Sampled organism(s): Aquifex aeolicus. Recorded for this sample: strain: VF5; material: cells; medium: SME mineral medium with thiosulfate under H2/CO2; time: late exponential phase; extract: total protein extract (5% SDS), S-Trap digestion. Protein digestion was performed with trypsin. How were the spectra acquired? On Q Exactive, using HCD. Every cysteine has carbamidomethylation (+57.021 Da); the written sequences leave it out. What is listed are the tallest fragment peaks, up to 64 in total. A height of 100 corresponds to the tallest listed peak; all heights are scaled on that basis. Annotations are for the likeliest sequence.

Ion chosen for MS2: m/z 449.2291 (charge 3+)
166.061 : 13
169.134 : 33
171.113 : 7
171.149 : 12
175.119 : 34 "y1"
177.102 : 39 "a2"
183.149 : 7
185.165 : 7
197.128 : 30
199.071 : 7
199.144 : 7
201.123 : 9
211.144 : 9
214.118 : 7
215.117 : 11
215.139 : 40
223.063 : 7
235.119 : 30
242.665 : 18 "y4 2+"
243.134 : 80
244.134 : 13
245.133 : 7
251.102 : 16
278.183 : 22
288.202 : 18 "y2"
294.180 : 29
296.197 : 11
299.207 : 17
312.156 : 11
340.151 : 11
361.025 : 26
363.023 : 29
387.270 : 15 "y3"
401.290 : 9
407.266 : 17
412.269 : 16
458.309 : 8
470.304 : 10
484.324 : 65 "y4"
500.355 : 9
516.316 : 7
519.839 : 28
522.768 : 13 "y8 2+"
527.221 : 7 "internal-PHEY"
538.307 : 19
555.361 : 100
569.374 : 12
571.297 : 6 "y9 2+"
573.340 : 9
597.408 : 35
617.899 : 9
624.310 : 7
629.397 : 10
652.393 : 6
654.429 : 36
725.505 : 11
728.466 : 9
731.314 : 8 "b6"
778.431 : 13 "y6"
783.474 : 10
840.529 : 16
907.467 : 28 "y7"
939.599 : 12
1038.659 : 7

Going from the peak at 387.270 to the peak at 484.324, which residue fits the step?
The match is proline (P): gap 97.054, residue mass 97.053.

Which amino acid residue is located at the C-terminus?
It is arginine (R).

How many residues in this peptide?
Length: 11 residues.

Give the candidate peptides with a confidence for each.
{"GFPHEYMPVLR": 0.99}

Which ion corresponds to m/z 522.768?
The signal at m/z 522.768 corresponds to y8 2+, namely the last 8 residues (HEYMPVLR), charge 2+.